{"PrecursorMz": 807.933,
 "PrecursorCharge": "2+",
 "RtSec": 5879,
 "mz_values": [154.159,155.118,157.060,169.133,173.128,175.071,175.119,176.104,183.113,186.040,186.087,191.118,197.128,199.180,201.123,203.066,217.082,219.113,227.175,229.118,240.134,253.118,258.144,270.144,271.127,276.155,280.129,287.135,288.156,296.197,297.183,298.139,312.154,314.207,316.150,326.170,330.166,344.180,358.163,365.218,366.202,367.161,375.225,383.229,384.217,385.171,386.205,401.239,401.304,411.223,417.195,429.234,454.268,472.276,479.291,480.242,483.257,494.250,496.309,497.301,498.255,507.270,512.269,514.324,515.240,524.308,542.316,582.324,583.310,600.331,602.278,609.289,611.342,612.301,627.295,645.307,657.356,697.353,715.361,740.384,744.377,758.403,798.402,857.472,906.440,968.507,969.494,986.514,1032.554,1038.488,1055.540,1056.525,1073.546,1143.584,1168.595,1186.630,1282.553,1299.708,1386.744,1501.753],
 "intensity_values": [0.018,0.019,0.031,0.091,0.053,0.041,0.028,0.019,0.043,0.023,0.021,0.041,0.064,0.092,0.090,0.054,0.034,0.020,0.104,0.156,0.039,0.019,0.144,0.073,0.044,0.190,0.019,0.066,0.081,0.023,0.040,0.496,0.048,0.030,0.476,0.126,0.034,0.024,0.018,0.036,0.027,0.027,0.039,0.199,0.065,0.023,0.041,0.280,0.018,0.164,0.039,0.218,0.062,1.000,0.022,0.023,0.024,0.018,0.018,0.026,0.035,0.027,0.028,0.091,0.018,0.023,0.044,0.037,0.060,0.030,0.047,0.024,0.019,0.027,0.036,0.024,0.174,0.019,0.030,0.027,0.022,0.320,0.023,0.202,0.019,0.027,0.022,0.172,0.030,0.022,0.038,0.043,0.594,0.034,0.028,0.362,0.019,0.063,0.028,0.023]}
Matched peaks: 169.133 internal-PV-CO | 175.071 internal-N[+0.9840]S-CO | 186.087 internal-GQ | 197.128 internal-PV | 199.180 internal-IL-CO | 201.123 a2 | 203.066 internal-N[+0.9840]S | 217.082 internal-SE | 227.175 internal-IL | 229.118 b2 | 258.144 y2-H2O | 276.155 y2 | 287.135 internal-TGQ | 288.156 a3 | 296.197 internal-SIL-H2O | 298.139 b3-H2O | 312.154 internal-LSE-H2O | 314.207 internal-SIL | 316.150 b3 | 326.170 internal-PVE | 330.166 internal-LSE | 375.225 y3 | 386.205 internal-VTGQ | 401.239 a4 | 411.223 b4-H2O | 417.195 internal-SEVT | 429.234 b4 | 454.268 y4-H2O | 472.276 y4 | 514.324 a5 | 524.308 b5-H2O | 542.316 b5 | 582.324 y5-H2O | 583.310 y5-NH3 | 600.331 y5 | 611.342 b6-H2O | 657.356 y6 | 740.384 b7-H2O | 968.507 y9-H2O | 969.494 y9-NH3 | 986.514 y9 | 1055.540 y10-H2O | 1056.525 y10-NH3 | 1073.546 y10 | 1143.584 b11 | 1186.630 y11 | 1299.708 y12 | 1386.744 y13
Best candidate: LN[+0.9840]SILSEVTGQPVEK
Assignment confidence: confident, 99%
Share of listed intensity explained: 74%
Stretches of unproven order: L1-N2, E7-T9, E14-K15

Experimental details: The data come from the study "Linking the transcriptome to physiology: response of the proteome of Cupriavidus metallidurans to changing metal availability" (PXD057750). Sample from Cupriavidus metallidurans CH34. Sample conditions: medium: Tris-buffered mineral salt medium with sodium gluconate. The sample was digested using trypsin. Setup: Orbitrap Exploris 480, HCD.